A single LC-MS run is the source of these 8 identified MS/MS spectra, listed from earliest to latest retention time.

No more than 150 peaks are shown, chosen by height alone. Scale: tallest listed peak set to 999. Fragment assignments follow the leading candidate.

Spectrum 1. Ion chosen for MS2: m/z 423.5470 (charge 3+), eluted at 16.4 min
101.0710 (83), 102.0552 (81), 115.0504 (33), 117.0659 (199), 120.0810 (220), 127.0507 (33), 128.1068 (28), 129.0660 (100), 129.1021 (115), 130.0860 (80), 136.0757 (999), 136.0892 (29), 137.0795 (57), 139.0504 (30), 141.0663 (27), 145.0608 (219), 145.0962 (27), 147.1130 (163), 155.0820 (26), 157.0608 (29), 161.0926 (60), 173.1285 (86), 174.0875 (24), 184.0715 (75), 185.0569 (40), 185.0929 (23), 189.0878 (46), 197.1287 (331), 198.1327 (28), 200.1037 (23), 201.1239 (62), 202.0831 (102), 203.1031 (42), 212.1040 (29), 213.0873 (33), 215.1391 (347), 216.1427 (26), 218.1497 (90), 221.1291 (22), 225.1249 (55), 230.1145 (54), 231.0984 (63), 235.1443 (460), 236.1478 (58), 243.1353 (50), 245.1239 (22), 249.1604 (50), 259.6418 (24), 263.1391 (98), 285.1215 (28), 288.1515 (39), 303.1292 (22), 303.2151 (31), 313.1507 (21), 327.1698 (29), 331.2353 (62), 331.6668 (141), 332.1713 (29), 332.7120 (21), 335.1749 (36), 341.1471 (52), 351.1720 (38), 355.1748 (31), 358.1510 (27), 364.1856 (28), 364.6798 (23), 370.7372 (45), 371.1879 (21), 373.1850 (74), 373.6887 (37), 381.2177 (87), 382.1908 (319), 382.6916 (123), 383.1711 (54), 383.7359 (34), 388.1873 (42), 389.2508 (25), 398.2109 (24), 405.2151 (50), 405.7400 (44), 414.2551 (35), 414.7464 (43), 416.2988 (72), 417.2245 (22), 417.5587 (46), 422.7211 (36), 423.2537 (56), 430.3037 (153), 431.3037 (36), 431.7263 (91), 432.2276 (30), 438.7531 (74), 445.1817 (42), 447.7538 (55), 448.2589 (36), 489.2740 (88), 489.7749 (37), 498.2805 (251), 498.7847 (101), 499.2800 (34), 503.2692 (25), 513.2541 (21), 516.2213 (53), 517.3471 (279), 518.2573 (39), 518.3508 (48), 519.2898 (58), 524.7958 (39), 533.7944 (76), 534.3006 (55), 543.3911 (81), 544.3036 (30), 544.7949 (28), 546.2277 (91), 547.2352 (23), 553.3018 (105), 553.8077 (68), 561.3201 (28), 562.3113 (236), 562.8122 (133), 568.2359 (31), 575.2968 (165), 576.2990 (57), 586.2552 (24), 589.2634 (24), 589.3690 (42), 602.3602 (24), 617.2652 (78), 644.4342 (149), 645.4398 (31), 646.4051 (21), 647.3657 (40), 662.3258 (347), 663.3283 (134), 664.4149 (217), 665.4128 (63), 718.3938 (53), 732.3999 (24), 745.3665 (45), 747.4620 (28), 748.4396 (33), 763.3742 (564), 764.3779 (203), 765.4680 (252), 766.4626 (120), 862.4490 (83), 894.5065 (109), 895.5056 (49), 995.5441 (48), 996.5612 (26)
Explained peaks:
  147.1130 y1 +K
  218.1497 y2 +A
  381.2177 y3 +Y
  259.6418 y4^2 +H
  575.2968 y5 +G
  288.1515 y5^2
  662.3258 y6 +S
  331.6668 y6^2
  763.3742 y7 +T
  382.1908 y7^2
  862.4490 y8 +V
  431.7263 y8^2
  513.2541 y9^2 +Y
  243.1353 b2 +EL
  129.1021 y1-H2O
  130.0860 y1-NH3
  201.1239 y2-NH3
  364.1856 y3-NH3
  745.3665 y7-H2O
  373.1850 y7-H2O^2
  225.1249 b2-H2O
  388.1873 b3-H2O
  102.0552 a1
  215.1391 a2
  358.1510 int GHY
  383.1711 int TSGH
  445.1817 int SGHY
  136.0757 imm. Y
  137.0795 imm. Y+i
  216.1427 a2+i
  332.1713 y6^2+i
  373.6887 y7-H2O^2+i
  382.6916 y7^2+i
  432.2276 y8^2+i
  576.2990 y5+i
  663.3283 y6+i
  764.3779 y7+i
Candidates:
1. ELYVTSGHYAK via the M+1 peak - 0.90
Calculated monoisotopic mass: 1266.6245 Da
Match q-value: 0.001
Order not fixed by the main ion series: E1-L2

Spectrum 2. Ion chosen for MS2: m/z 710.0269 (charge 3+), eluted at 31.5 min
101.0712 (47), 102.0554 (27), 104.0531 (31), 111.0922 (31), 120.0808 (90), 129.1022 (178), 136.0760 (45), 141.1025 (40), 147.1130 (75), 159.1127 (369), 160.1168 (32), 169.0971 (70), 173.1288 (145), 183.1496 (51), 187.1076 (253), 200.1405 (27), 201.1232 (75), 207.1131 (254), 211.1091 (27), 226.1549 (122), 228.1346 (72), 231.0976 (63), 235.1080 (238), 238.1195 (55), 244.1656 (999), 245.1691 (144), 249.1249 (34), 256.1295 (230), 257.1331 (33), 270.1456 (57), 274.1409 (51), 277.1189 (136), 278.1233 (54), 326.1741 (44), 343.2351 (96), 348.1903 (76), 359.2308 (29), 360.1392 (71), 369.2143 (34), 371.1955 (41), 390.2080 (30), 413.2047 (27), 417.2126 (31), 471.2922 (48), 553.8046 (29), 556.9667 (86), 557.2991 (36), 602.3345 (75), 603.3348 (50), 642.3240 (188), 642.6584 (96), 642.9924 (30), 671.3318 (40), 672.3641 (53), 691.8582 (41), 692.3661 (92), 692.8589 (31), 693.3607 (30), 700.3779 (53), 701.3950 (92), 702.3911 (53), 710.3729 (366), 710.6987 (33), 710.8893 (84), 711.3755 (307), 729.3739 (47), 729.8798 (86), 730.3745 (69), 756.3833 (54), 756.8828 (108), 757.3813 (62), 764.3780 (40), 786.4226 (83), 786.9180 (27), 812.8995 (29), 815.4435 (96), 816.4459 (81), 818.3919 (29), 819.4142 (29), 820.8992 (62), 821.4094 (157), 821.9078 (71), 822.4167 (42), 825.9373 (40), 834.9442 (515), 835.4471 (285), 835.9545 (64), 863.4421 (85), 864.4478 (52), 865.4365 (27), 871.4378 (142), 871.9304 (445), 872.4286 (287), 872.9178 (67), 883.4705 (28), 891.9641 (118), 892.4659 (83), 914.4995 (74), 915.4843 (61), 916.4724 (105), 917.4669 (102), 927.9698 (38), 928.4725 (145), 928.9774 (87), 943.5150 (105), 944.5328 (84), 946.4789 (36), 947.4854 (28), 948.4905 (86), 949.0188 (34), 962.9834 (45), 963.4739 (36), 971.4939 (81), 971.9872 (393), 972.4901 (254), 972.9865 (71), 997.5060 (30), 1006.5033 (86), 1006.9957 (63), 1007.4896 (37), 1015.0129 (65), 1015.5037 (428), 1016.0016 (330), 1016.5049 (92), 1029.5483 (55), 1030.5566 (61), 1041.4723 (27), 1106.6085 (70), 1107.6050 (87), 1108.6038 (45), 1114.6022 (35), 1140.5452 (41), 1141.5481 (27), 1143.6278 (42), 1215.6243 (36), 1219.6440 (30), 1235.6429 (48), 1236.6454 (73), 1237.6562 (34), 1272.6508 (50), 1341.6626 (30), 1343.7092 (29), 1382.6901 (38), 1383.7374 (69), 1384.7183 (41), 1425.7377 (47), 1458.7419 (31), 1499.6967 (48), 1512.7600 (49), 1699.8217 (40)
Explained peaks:
  147.1130 y1 +K
  244.1656 y2 +P
  343.2351 y3 +V
  471.2922 y4 +Q
  602.3345 y5 +M
  701.3950 y6 +V
  815.4435 y7 +N
  1106.6085 y9 +YK
  553.8046 y9^2
  1235.6429 y10 +E
  1382.6901 y11 +F
  691.8582 y11^2
  756.3833 y12^2 +E
  820.8992 y13^2 +E
  871.4378 y14^2 +T
  927.9698 y15^2 +L
  971.4939 y16^2 +S
  1015.0129 y17^2 +S
  187.1076 b2 +VS
  274.1409 b3 +S
  129.1022 y1-H2O
  226.1549 y2-H2O
  962.9834 y16-NH3^2
  1006.5033 y17-NH3^2
  169.0971 b2-H2O
  256.1295 b3-H2O
  369.2143 b4-H2O
  159.1127 a2
  360.1392 int TEE
  101.0712 imm. Q
  102.0554 imm. E
  104.0531 imm. M
  120.0808 imm. F
  136.0760 imm. Y
  160.1168 a2+i
  245.1691 y2+i
  257.1331 b3-H2O+i
  603.3348 y5+i
  816.4459 y7+i
  1107.6050 y9+i
  1108.6038 y9+2i
Candidates:
1. VSSLTEEFEYKNVMQVPK - 0.99
Calculated monoisotopic mass: 2127.0558 Da
Error: +1.4 ppm
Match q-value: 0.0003
Order not fixed by the main ion series: Y10-K11

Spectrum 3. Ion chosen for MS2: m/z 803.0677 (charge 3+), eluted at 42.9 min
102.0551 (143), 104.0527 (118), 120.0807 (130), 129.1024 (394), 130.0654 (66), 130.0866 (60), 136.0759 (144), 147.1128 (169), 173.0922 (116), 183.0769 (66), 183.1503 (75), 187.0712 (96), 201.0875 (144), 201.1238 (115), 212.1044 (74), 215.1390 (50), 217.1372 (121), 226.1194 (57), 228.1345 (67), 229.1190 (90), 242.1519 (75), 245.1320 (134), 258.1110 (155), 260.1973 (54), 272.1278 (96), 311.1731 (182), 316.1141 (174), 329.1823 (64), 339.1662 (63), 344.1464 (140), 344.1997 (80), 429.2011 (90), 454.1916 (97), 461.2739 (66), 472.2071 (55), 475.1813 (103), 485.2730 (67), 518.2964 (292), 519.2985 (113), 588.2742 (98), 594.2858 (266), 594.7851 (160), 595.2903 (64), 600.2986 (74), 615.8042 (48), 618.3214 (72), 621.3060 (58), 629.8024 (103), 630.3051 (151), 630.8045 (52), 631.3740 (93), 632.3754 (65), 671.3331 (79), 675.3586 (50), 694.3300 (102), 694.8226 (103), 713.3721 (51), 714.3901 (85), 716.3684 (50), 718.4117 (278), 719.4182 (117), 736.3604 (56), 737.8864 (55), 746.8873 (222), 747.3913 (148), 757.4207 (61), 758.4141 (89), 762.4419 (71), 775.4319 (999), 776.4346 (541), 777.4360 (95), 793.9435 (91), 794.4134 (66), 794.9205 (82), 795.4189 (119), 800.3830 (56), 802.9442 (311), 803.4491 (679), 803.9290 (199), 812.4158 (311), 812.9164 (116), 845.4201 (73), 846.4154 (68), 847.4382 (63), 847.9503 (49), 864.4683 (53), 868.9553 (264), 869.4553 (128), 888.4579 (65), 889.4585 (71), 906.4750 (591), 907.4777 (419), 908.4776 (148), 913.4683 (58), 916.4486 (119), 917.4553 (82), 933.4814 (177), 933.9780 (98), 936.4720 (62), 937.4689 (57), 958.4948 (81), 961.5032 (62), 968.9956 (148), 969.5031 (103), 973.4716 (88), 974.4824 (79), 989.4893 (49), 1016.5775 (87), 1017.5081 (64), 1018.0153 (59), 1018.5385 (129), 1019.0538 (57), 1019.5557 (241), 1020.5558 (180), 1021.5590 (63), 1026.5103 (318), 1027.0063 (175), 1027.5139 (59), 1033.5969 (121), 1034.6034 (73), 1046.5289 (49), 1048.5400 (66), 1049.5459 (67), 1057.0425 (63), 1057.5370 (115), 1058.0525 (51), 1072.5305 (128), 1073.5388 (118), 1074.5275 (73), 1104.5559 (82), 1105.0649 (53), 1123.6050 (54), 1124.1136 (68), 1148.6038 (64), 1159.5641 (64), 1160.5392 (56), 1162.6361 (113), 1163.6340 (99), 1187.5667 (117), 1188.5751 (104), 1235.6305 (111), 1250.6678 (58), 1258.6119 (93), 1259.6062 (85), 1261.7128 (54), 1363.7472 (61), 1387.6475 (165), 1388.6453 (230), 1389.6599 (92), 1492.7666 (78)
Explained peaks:
  147.1128 y1 +K
  260.1973 y2 +I
  461.2739 y4 +NS
  518.2964 y5 +G
  631.3740 y6 +L
  718.4117 y7 +S
  775.4319 y8 +G
  906.4750 y9 +M
  1019.5557 y10 +L
  1148.6038 y11 +E
  229.1190 b2 +LD
  344.1464 b3 +D
  475.1813 b4 +M
  588.2742 b5 +L
  716.3684 b6 +K
  845.4201 b7 +E
  916.4486 b8 +A
  973.4716 b9 +G
  1072.5305 b10 +V
  1187.5667 b11 +D
  594.2858 b11^2
  1258.6119 b12 +A
  629.8024 b12^2
  1387.6475 b13 +E
  694.3300 b13^2
  129.1024 y1-H2O
  130.0866 y1-NH3
  757.4207 y8-H2O
  758.4141 y8-NH3
  888.4579 y9-H2O
  889.4585 y9-NH3
  201.1238 a2
  1159.5641 a11
  228.1345 int AGV
  258.1110 int EAG
  272.1278 int GVD
  311.1731 int KEA-H2O
  316.1141 int DAE
  329.1823 int KEA
  429.2011 int DAEL
  102.0551 imm. E
  104.0527 imm. M
  519.2985 y5+i
  594.7851 b11^2+i
  595.2903 b11^2+2i
  630.3051 b12^2+i
  630.8045 b12^2+2i
  632.3754 y6+i
  719.4182 y7+i
  776.4346 y8+i
  777.4360 y8+2i
  907.4777 y9+i
  908.4776 y9+2i
  917.4553 b8+i
  974.4824 b9+i
  1020.5558 y10+i
  1021.5590 y10+2i
  1073.5388 b10+i
  1188.5751 b11+i
  1259.6062 b12+i
  1388.6453 b13+i
  1389.6599 b13+2i
Candidates:
1. LDDMLKEAGVDAELMGSLGNSIK via the M+1 peak - 0.99
Calculated monoisotopic mass: 2405.1818 Da
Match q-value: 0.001
Order not fixed by the main ion series: L1-D2, N20-S21

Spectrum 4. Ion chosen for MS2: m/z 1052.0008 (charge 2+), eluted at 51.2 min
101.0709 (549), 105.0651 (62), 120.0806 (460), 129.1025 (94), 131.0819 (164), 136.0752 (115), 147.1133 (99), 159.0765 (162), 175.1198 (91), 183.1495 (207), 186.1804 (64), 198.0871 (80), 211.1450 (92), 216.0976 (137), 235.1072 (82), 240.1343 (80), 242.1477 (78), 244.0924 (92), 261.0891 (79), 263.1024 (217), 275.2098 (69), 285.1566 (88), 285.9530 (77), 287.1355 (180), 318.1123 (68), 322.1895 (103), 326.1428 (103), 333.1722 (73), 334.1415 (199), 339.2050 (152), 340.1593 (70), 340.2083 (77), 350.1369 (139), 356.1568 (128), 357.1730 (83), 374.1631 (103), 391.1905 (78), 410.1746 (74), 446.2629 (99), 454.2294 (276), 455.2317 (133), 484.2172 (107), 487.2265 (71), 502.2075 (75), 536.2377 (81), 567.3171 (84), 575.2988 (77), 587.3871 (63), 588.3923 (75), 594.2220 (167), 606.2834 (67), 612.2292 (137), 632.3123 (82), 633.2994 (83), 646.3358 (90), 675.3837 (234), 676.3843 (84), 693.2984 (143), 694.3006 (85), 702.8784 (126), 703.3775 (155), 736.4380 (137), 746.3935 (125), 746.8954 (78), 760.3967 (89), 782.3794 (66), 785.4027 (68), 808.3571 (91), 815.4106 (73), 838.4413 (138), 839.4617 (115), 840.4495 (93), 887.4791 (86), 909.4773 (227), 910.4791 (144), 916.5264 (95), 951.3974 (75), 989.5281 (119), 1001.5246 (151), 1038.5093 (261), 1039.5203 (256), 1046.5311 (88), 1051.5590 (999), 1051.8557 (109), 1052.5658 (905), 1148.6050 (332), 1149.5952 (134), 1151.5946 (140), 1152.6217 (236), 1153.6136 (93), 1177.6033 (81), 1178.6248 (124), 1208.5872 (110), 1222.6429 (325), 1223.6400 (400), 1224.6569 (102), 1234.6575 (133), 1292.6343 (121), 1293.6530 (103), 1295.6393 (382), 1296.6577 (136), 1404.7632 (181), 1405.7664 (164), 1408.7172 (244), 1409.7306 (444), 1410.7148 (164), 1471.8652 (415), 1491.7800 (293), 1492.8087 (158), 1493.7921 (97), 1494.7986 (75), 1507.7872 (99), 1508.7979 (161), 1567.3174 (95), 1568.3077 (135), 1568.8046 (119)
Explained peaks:
  147.1133 y1 +K
  333.1722 y3 +GE
  446.2629 y4 +L
  575.2988 y5 +E
  646.3358 y6 +A
  887.4791 y8 +QI
  1001.5246 y9 +N
  1148.6050 y10 +F
  1295.6393 y11 +F
  1491.7800 y13 +PV
  746.3935 y13^2
  263.1024 b2 +FD
  410.1746 b3 +F
  612.2292 b5 +SD
  808.3571 b7 +PV
  129.1025 y1-H2O
  594.2220 b5-H2O
  235.1072 a2
  350.1369 int DFS
  101.0709 imm. Q
  120.0806 imm. F
  746.8954 y13^2+i
Candidates:
1. FDFSDPVFFNQIAELGEK - 0.90
Calculated monoisotopic mass: 2101.9997 Da
Error: -6.0 ppm
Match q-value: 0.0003
Order not fixed by the main ion series: F1-D2, S4-D5, P6-V7, Q11-I12, G16-E17

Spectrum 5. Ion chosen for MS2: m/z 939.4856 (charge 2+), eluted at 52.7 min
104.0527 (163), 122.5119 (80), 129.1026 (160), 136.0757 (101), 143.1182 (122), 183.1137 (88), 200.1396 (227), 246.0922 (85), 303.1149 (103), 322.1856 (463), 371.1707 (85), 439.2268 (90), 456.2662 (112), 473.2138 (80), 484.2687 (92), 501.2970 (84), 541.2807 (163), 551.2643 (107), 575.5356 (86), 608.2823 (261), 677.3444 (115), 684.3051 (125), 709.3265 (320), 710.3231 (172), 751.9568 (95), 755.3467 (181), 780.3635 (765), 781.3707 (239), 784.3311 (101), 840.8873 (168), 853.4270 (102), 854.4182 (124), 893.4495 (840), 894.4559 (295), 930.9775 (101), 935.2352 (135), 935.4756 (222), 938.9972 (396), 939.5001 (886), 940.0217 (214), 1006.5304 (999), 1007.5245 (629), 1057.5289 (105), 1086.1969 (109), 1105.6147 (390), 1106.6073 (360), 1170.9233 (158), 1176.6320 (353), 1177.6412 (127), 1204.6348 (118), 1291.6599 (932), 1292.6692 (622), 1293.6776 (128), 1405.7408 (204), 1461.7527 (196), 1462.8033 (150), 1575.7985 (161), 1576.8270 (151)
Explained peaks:
  322.1856 y2 +FR
  551.2643 y4 +ND
  608.2823 y5 +G
  709.3265 y6 +T
  780.3635 y7 +A
  893.4495 y8 +L
  1006.5304 y9 +I
  1105.6147 y10 +V
  1176.6320 y11 +A
  1291.6599 y12 +D
  1461.7527 y14 +GI
  1575.7985 y15 +N
  473.2138 b5
  684.3051 b7-NH3
  755.3467 b8-NH3
  853.4270 b9-H2O
  854.4182 b9-NH3
  143.1182 a2
  246.0922 int MN
  104.0527 imm. M
  781.3707 y7+i
  894.4559 y8+i
  1177.6412 y11+i
  1292.6692 y12+i
  1293.6776 y12+2i
Candidates:
1. GIMNGIDAVILATGNDFR via the M+1 peak - 0.99
Calculated monoisotopic mass: 1875.9513 Da
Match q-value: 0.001
Order not fixed by the main ion series: G1-M3, N15-D16, F17-R18

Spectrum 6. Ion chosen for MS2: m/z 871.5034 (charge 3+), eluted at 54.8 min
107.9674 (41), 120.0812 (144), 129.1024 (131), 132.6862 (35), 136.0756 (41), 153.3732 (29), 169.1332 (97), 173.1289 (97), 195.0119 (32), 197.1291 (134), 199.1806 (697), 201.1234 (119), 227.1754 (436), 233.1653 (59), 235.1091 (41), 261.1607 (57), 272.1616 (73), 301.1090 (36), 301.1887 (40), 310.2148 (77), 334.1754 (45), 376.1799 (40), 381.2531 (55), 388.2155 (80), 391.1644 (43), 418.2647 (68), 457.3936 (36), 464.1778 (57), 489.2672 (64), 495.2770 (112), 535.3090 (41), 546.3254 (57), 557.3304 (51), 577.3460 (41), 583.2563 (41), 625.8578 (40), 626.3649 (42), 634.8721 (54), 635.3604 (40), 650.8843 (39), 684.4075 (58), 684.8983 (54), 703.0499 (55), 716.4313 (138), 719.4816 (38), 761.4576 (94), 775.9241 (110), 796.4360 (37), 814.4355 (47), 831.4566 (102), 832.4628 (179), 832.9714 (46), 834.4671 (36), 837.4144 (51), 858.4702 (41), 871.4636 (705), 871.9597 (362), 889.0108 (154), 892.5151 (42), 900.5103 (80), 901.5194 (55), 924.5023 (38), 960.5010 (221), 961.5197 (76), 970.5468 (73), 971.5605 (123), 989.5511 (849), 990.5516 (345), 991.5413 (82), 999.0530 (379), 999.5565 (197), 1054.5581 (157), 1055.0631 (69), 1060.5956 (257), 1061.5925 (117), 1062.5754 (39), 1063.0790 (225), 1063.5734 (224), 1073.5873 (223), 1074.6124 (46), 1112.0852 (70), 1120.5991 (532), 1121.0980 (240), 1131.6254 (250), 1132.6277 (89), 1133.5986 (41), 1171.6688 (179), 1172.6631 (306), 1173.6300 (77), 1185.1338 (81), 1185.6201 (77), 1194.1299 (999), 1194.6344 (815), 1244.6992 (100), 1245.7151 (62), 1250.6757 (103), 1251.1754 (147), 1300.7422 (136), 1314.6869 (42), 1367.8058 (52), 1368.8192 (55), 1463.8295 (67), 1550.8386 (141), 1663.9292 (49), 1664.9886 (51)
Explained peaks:
  301.1887 y3 +GPK
  388.2155 y4 +S
  761.4576 y7 +FLI
  892.5151 y8 +M
  989.5511 y9 +P
  495.2770 y9^2
  1060.5956 y10 +A
  1131.6254 y11 +A
  1244.6992 y12 +I
  201.1234 b2 +TV
  272.1616 b3 +A
  858.4702 b8
  971.5605 b9 +L
  1171.6688 b11 +SL
  634.8721 b12^2 +P
  1367.8058 b13 +V
  684.4075 b13^2
  129.1024 y1-H2O
  577.3460 b11-H2O^2
  625.8578 b12-H2O^2
  626.3649 b12-NH3^2
  1463.8295 b14-NH3
  173.1289 a2
  310.2148 int LPV
  381.2531 int PVIA
  120.0812 imm. F
  990.5516 y9+i
  1061.5925 y10+i
  1132.6277 y11+i
  1172.6631 b11+i
  1368.8192 b13+i
Candidates:
1. TVAPFVKDLSLPVIAAPMFLISGPK via the M+1 peak - 0.99
Calculated monoisotopic mass: 2610.4859 Da
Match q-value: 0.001
Order not fixed by the main ion series: T1-V2, P4-D8, S10-L11, F19-I21, G23-K25

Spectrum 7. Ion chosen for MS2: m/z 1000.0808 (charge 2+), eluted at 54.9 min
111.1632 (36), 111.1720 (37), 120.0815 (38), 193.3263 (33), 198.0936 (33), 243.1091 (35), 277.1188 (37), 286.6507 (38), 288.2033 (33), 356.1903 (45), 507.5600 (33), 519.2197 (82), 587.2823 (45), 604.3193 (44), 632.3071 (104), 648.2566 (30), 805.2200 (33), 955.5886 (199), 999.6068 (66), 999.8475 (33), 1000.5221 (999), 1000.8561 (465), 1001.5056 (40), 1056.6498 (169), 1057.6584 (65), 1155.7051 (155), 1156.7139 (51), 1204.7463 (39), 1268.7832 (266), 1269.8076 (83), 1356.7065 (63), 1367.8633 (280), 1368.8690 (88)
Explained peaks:
  288.2033 y2 +LR
  955.5886 y9
  1056.6498 y10 +T
  1155.7051 y11 +V
  1268.7832 y12 +I
  1367.8633 y13 +V
  277.1188 b2 +FE
  519.2197 b4 +QN
  632.3071 b5 +I
  243.1091 int QN
  356.1903 int QNI
  120.0815 imm. F
  1057.6584 y10+i
  1156.7139 y11+i
  1368.8690 y13+i
Candidates:
1. FEQNIVIVTPATLLATLR - 0.90
Calculated monoisotopic mass: 1998.1514 Da
Error: -2.2 ppm
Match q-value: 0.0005
Order not fixed by the main ion series: F1-E2, Q3-N4, P10-T16, L17-R18

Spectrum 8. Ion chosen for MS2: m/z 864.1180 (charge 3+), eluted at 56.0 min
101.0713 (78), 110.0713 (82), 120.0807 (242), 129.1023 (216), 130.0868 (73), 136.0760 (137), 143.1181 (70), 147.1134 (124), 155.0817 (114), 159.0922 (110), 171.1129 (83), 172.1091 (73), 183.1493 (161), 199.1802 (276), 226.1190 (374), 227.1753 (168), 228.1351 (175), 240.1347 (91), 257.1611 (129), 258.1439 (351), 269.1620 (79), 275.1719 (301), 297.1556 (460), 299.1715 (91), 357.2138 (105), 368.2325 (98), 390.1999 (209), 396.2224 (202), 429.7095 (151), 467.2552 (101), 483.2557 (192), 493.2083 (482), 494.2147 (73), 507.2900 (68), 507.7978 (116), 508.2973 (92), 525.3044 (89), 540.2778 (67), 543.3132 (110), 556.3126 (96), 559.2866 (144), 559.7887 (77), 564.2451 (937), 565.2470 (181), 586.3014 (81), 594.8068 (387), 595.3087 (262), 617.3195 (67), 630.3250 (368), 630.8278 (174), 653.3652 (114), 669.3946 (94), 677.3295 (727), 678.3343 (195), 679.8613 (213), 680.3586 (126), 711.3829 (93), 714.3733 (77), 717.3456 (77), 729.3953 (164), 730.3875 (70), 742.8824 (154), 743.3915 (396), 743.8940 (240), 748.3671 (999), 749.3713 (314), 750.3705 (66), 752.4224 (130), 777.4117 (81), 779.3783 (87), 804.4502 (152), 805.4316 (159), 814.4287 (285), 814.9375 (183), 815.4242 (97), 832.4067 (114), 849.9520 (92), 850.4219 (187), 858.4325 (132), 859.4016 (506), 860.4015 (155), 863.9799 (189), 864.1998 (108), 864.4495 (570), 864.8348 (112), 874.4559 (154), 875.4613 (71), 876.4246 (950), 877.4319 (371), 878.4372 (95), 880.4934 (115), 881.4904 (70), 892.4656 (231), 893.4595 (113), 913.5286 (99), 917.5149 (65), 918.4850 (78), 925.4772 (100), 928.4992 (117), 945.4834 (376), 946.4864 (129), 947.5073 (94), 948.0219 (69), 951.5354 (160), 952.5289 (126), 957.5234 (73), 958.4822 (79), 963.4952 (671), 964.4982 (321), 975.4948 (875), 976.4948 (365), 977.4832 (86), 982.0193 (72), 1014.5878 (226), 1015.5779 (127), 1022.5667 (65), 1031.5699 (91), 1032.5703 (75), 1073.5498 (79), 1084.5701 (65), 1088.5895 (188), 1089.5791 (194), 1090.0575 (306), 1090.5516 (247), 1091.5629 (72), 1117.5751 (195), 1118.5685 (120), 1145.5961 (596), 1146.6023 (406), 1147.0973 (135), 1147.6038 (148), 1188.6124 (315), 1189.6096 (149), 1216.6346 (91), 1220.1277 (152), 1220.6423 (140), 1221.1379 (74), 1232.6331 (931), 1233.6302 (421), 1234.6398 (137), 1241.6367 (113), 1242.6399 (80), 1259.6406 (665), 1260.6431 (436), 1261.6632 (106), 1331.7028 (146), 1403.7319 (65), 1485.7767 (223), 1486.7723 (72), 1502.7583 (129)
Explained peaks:
  147.1134 y1 +K
  275.1719 y2 +Q
  390.1999 y3 +D
  493.2083 y4 +C
  564.2451 y5 +A
  677.3295 y6 +I
  748.3671 y7 +A
  876.4246 y8 +Q
  975.4948 y9 +V
  1088.5895 y10 +L
  1145.5961 y11 +G
  1232.6331 y12 +S
  1331.7028 y13 +V
  814.4287 y17^2
  849.9520 y18^2 +A
  227.1753 b2 +LL
  543.3132 b6
  729.3953 b7 +W
  892.4656 b8 +Y
  963.4952 b9 +A
  1117.5751 b11 +PG
  1188.6124 b12 +A
  1259.6406 b13 +A
  1502.7583 b16 +VSG
  129.1023 y1-H2O
  130.0868 y1-NH3
  257.1611 y2-H2O
  258.1439 y2-NH3
  859.4016 y8-NH3
  429.7095 y8-H2O^2
  805.4316 y17-H2O^2
  525.3044 b6-H2O
  711.3829 b7-H2O
  874.4559 b8-H2O
  945.4834 b9-H2O
  1241.6367 b13-H2O
  199.1802 a2
  1089.5791 a11
  858.4325 parent-NH3^3
  143.1181 int LG-CO
  155.0817 int PG
  171.1129 int LG
  226.1190 int APG
  228.1351 int VQ
  297.1556 int APGA
  299.1715 int VQA
  357.2138 int VSGL
  396.2224 int PGAAV
  483.2557 int PGAAVS
  101.0713 imm. Q
  136.0760 imm. Y
  159.0922 imm. W
  494.2147 y4+i
  565.2470 y5+i
  678.3343 y6+i
  749.3713 y7+i
  750.3705 y7+2i
  814.9375 y17^2+i
  860.4015 y8-NH3+i
  875.4613 b8-H2O+i
  877.4319 y8+i
  878.4372 y8+2i
  946.4864 b9-H2O+i
  964.4982 b9+i
  976.4948 y9+i
  1118.5685 b11+i
  1146.6023 y11+i
  1147.6038 y11+2i
  1189.6096 b12+i
  1233.6302 y12+i
  1234.6398 y12+2i
  1242.6399 b13-H2O+i
  1260.6431 b13+i
Candidates:
1. LLGTSAWYAPGAAVSGLVQAIACDQK - 0.90

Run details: The study's record names Cellulophaga lytica and Pseudosulfitobacter pseudonitzschiae. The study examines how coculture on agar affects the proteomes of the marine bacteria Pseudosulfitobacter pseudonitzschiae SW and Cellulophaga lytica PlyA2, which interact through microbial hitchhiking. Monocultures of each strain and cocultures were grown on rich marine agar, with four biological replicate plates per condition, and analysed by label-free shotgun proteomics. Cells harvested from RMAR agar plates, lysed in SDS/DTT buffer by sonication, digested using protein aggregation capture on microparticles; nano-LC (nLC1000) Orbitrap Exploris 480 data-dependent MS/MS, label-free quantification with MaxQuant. Conditions of this sample: material: cells from agar colonies; medium: RMAR agar (1.2% agar). For digestion, trypsin was used. MS/MS on Orbitrap Exploris 480, fragmentation by HCD.